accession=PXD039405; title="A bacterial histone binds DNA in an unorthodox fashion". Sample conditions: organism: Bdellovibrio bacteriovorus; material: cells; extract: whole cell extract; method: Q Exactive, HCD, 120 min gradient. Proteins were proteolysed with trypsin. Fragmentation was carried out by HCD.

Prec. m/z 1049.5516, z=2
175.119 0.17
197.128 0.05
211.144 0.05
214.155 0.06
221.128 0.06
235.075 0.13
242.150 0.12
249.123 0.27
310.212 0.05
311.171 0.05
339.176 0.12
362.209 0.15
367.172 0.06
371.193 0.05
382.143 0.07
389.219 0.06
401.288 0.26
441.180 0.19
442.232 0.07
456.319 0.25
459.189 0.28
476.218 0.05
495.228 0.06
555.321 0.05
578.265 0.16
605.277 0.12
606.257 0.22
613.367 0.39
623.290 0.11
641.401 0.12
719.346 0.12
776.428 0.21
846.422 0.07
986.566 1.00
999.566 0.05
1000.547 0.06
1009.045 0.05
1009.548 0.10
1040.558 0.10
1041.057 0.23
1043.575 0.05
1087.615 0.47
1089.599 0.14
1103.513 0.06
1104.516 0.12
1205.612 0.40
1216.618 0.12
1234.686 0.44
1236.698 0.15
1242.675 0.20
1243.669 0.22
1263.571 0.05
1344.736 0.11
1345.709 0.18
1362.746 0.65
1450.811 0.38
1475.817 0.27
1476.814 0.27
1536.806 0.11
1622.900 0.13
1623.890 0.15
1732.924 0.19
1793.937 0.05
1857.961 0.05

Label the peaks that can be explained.
y1 (175.119); y3 (401.288); y5 (613.367); y6 (776.428); y8 (986.566); y9 (1087.615); y10 (1234.686); y11 (1362.746); y12 (1475.817); y13 (1622.900); b2 (242.150); b4 (476.218); b5 (623.290); y11-H2O (1344.736); y11-NH3 (1345.709); b3-H2O (311.171); b4-NH3 (459.189); b5-H2O (605.277); b5-NH3 (606.257); b6-NH3 (719.346); b7-H2O (846.422); a2 (214.155); precursor-H2O++ (1040.558); internal PI (211.144); internal FT-CO (221.128); internal SM(+15.99) (235.075); internal FT (249.123); internal SM(+15.99)F (382.143); internal FIQ (389.219); internal LSM(+15.99)F (495.228); precursor-H2O++ 13C (1041.057); y12 13C (1476.814); y13 13C (1623.890)

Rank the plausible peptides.
QLSM(+15.99)FIQFTPIYPDIIR
Confidence: 99%

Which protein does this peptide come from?
Uncharacterized protein (B9G79_00780, A0A1Z3N413, Bdellovibrio bacteriovorus), residues 161 to 177.